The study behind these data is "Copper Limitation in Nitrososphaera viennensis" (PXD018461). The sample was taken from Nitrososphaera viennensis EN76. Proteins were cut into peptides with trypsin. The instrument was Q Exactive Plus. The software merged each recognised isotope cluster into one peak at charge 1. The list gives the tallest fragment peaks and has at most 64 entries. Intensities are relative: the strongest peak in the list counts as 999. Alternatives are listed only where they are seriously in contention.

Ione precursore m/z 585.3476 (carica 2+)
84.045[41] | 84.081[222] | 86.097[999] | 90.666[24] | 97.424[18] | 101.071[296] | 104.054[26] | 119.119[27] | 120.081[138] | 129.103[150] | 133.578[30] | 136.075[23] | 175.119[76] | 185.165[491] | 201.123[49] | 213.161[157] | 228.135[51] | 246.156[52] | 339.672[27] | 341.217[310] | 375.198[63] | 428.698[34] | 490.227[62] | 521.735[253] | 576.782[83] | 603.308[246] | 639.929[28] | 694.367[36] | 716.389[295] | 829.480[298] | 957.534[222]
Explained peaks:
175.119	y1 +R
246.156	y2 +A
375.198	y3 +E
490.227	y4 +D
603.308	y5 +L
716.389	y6 +I
829.480	y7 +L
957.534	y8 +Q
213.161	b2 +IV
341.217	b3 +Q
185.165	a2
228.135	internal VQ
84.045	imm. E-H2O
86.097	imm. L/I
101.071	imm. Q
Peptide matches:
#1 IVQLILDEAR (prob. 99%)
Calculated mass: 1168.6816 Da
Precursor mass error: -0.8 ppm
Matched intensity: 76%
Cleavages seen: 8 of 9
Taxon: Nitrososphaera viennensis
Observed mass: 1168.681 Da